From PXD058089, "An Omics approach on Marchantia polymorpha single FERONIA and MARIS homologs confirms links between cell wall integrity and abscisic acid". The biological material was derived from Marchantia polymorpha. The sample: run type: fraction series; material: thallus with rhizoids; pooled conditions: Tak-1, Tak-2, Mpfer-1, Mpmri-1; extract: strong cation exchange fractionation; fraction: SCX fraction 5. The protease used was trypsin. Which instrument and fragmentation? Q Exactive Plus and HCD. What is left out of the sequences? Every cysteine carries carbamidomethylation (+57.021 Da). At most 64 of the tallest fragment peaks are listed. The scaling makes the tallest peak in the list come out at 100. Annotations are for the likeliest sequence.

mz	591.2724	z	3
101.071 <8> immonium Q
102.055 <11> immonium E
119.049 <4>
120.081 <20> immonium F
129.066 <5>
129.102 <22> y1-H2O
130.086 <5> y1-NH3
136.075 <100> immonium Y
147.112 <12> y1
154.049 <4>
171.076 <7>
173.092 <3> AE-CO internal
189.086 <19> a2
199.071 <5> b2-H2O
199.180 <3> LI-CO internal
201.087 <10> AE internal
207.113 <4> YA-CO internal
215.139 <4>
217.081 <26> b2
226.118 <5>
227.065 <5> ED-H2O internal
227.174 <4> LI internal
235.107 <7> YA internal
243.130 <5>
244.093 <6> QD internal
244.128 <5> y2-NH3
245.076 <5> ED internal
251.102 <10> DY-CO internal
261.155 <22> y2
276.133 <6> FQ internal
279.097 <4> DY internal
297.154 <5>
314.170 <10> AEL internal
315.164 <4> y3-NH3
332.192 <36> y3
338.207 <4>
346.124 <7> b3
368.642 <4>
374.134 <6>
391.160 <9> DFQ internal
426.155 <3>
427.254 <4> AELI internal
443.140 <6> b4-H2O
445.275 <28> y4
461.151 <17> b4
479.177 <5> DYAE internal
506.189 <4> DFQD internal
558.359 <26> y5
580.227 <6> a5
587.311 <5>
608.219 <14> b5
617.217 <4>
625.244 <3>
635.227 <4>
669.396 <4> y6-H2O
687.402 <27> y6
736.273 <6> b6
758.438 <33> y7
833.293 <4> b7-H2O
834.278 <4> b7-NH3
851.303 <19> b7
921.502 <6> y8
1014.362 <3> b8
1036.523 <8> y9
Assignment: SEEDFQDYAELIANK
Estimated probability: 0.99
PTMs: none
Formula: C77H114N18O30
Mass error: +0.3 ppm
Intensity explained: 90%
Bond coverage: 13 of 14
Precursor neutral mass: 1770.795 Da
Order not fixed by the main ion series: S1-E2